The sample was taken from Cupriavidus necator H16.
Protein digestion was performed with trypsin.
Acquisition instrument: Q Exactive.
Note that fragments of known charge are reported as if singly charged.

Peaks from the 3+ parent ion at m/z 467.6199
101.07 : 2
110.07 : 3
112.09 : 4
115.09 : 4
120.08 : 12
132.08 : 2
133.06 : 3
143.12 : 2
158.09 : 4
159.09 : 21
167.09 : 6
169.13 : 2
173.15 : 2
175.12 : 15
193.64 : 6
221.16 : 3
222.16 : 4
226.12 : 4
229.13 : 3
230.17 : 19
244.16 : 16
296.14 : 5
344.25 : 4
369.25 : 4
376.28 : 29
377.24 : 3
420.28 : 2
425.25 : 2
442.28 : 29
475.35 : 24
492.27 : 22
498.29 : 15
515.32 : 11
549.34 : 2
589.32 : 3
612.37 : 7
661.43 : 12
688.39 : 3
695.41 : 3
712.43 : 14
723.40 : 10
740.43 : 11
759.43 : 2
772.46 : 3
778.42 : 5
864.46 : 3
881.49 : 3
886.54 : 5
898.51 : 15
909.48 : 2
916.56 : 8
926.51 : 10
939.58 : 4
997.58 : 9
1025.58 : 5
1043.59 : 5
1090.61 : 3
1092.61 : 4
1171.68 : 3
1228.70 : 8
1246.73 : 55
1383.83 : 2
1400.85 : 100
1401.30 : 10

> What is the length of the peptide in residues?
7 residues in total.

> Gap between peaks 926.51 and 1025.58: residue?
The residue matching the gap of 99.07 is valine (V), residue mass 99.07.

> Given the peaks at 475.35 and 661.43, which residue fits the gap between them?
The match is tryptophan (W): gap 186.08, residue mass 186.08.

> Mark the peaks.
376.28: y1 +K(+229.16) | 475.35: y2 +V | 661.43: y3 +W | 886.54: y5 +PQ | 193.64: b1 2+ +(+229.16)-R | 515.32: b2 +E | 612.37: b3 +P | 740.43: b4 +Q | 926.51: b5 +W | 1025.58: b6 +V | 772.46: y4-NH3 | 997.58: y6-H2O | 498.29: b2-NH3 | 723.40: b4-NH3 | 909.48: b5-NH3 | 712.43: a4 | 898.51: a5 | 1400.85: p | 101.07: imm Q | 112.09: imm R-NH3 | 159.09: imm W | 230.17: tag ion

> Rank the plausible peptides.
(+229.16)-REPQWVK(+229.16) (confidence 99%)

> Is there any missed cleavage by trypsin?
1 altogether: after R1.

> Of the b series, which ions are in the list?
b1, b2, b3, b4, b5 and b6.

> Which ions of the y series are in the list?
y1, y2, y3 and y5.

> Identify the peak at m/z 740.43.
m/z 740.43 represents b4, namely the first 4 residues (REPQ), charge 1+.